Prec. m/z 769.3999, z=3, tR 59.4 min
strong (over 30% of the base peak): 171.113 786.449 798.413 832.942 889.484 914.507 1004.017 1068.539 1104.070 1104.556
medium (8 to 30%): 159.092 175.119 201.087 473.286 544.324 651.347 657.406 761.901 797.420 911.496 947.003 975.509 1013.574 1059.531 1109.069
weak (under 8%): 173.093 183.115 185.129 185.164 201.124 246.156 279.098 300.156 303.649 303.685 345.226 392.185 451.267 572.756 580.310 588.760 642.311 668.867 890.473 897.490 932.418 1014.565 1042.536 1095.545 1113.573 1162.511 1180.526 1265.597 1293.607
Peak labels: -
Putative peptide: none found
Measured neutral mass: 2305.178 Da

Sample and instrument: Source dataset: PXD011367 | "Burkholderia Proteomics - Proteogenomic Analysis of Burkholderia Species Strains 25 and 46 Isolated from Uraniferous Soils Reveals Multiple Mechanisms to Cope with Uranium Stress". The origin of the sample is Burkholderia sp. H5.7(2011). Sample conditions: strain: SRS-46; genome: SAMN08567954; material: cells; treatment: untreated (no uranium); dose: 0 µM uranium; time: 1 day; medium: 4 M medium with 0.04% yeast extract. Proteins were subjected to digestion with trypsin. MS used: Q Exactive.